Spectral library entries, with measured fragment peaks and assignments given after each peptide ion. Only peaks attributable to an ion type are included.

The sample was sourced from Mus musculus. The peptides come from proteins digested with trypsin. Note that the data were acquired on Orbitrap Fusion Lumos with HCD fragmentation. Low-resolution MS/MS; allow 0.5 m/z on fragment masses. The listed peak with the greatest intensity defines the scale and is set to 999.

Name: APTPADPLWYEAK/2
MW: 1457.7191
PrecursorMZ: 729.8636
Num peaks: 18
129.2 196 y1-H2O
141.1 654 a2
147.1 265 y1
169.1 857 b2
218.2 350 y2
252.2 191 b3-H2O
270.2 394 b3
339.3 255 a4
502.2 166 y8-H2O++
510.3 346 y4
595.5 570 y10++
696.3 327 y5
906.5 999 y7
907.5 699 y7 M+1
1021.5 362 y8
1022.5 200 y8 M+1
1092.6 203 y9
1189.6 479 y10
Probability: 0.99

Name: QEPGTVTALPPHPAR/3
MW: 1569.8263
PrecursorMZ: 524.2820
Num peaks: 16
230.2 196 a2
241.1 98 b2-NH3 or y4++
258.2 141 b2
289.3 118 y5++
337.6 523 y6++
343.2 199 y3
355.3 94 b3
480.4 142 y4 or y9++
577.3 376 y5
578.4 107 y5 M+1
674.4 999 y6
675.4 372 y6 M+1
766.4 105 b8-H2O
787.4 130 y7
858.5 104 y8
959.6 123 y9
Probability: 0.99